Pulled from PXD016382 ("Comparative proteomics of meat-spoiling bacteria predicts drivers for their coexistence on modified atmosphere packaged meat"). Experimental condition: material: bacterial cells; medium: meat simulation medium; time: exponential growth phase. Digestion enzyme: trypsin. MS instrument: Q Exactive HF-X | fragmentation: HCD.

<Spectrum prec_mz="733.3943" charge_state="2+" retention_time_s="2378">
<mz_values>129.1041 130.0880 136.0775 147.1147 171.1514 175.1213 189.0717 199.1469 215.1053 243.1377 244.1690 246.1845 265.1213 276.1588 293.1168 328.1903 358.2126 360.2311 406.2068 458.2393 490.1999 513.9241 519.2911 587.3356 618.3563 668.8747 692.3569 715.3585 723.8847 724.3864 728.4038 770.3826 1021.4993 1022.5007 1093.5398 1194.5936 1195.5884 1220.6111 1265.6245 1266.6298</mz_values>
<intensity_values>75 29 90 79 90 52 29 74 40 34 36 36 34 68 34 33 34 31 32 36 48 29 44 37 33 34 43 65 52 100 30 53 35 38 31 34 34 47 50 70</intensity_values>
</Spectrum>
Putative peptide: ERDTILNTYNVK (90%)
Calculated mass: 1464.7573 Da
Precursor error: +11.4 ppm
Share of listed intensity explained: 29%
Protein match: Cys-tRNA(Pro)/Cys-tRNA(Cys) deacylase (C122C_1578, A0A9Q3SVC5)
Location: 36-47
Observed mass: 1464.774 Da
Residues whose order the peaks leave open: R2-L6, N7-Y9
Peak annotations: {"724.3864": "precursor-H2O^2", "136.0775": "immonium Y", "147.1147": "y1", "129.1041": "y1-H2O", "1220.6111": "b10", "246.1845": "y2", "668.8747": "y11^2", "360.2311": "y3", "728.4038": "b6", "130.0880": "y1-NH3"}